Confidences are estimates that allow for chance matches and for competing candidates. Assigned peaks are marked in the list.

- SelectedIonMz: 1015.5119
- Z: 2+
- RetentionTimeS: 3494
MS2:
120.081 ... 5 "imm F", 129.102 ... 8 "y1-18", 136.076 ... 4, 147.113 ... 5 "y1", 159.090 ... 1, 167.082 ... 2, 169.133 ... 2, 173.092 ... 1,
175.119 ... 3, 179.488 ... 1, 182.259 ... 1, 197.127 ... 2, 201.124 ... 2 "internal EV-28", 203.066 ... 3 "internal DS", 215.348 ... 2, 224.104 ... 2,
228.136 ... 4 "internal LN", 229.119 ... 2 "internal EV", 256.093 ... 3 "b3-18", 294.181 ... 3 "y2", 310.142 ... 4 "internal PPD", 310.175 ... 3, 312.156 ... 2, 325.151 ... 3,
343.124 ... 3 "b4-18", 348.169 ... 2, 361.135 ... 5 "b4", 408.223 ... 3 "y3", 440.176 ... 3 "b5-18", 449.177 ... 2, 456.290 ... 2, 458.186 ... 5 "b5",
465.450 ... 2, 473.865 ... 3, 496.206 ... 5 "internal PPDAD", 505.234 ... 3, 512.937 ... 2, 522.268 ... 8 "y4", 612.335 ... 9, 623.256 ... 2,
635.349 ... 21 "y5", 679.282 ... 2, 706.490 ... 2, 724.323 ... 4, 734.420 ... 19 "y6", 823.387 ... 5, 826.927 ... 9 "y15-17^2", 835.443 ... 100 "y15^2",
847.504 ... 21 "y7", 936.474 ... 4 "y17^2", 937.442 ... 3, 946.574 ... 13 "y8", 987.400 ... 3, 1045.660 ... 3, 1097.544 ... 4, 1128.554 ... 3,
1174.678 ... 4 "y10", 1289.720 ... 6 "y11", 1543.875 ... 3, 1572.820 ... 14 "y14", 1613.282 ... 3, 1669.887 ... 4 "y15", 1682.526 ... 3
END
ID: GTDSPPDADEVVIVLNNFK, firm, 99%
PTMs: none
Theoretical neutral mass: 2029.0004 Da
Share of listed intensity explained: 75%
Precursor neutral mass: 2029.009 Da
Order not fixed by the main ion series: G1-T2, D3-S4, P6-A8, E10-V11

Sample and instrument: The sample is from Homo sapiens. How were the ions fragmented? By HCD.